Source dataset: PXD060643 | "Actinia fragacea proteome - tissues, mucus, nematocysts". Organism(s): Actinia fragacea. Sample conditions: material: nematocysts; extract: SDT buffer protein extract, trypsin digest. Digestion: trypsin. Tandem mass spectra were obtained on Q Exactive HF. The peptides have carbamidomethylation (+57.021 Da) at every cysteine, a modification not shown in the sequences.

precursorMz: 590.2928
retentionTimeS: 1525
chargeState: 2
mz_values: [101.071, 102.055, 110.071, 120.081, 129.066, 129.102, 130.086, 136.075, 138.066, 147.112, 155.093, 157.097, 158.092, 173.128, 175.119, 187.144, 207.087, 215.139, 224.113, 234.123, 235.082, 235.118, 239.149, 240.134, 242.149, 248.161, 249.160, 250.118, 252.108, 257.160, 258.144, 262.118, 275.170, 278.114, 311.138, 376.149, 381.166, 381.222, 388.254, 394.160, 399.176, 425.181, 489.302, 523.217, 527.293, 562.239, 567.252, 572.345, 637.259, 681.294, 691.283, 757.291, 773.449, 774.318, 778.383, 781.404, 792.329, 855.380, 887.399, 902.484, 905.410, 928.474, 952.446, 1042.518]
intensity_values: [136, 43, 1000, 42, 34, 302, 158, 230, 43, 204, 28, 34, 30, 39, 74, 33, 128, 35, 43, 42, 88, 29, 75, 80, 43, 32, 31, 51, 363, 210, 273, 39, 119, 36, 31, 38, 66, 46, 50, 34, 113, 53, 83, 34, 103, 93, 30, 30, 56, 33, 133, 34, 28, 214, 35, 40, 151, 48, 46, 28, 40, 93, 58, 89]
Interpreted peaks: imm(H) at 110.071, b2 at 252.108, y1-H2O at 129.102, y2-NH3 at 258.144, imm(Y) at 136.075, b6-H2O at 774.318, y2-H2O at 257.160, y1 at 147.112, y1-NH3 at 130.086, b6 at 792.329, imm(Q) at 101.071, b5 at 691.283, y2 at 275.170, b3 at 399.176, y7 at 928.474, b4 at 562.239, y8 at 1042.518, b2-NH3 at 235.082, y4 at 489.302, b3-H2O at 381.166, int NFY at 425.181, y3 at 388.254, b7-H2O at 887.399, a2 at 224.113, int IQ at 242.149, imm(E) at 102.055, int NF-CO at 234.123, imm(F) at 120.081, y6 at 781.404, b7 at 905.410, int NF at 262.118, int YET-H2O at 376.149, int TI at 215.139, int YET at 394.160, int TI-CO at 187.144, int FY at 311.138
Hits: {"HNFYETIQK": "99%"}
Molecular formula: C54H78N14O16
Calculated monoisotopic mass: 1178.5720 Da
Error: -0.8 ppm
Bond coverage: 8 of 8
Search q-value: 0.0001
Observed mass: 1178.571 Da
Residues the ladder does not order: none